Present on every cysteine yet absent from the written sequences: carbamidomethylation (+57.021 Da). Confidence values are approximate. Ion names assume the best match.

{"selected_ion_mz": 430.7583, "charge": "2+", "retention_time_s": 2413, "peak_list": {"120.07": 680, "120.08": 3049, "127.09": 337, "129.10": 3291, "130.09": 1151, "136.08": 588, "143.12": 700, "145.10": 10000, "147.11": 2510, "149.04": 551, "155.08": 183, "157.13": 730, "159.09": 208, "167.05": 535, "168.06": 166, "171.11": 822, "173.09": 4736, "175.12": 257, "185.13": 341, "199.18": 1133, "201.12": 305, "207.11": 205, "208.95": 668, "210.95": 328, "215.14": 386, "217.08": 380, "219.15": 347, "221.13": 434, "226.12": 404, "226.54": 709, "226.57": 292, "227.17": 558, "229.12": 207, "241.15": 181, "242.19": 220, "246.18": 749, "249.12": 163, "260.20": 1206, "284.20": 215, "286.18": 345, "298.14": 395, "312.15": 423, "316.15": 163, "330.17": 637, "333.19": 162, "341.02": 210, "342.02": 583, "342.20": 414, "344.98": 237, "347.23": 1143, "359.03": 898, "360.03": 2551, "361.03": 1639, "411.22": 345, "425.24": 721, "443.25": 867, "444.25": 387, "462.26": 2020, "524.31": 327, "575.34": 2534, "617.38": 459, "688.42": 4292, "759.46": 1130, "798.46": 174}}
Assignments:
147.11 y_1
246.18 y_2
347.23 y_3
462.26 y_4
575.34 y_5
688.42 y_6
759.46 y_7
173.09 b_2
286.18 b_3
129.10 y_1-H2O
130.09 y_1-NH3
444.25 y_4-H2O
155.08 b_2-H2O
145.10 a_2
157.13 internal AL-CO
185.13 internal AL
199.18 internal LI-CO
201.12 internal TV
217.08 internal DT
227.17 internal LI
229.12 internal ID
298.14 internal DTV-H2O
312.15 internal IDT-H2O
316.15 internal DTV
330.17 internal IDT
342.20 internal LID
443.25 internal LIDT
Top candidate: TALIDTVK
Reliability: secure
PTMs: none; Elemental formula: C38H69N9O13; Monoisotopic mass: 859.5015 Da; Mass error: +0.7 ppm; Matched intensity: 65%; Bond coverage: 7 of 7; Species: Fervidobacterium changbaicum; Order not shown by the fragments: none

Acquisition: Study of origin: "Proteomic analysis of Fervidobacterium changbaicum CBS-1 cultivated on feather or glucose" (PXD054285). Derived from Fervidobacterium changbaicum. Sample details: strain: CBS-1; genome: CP026721. Digest: trypsin. Instrument = Orbitrap Exploris 480.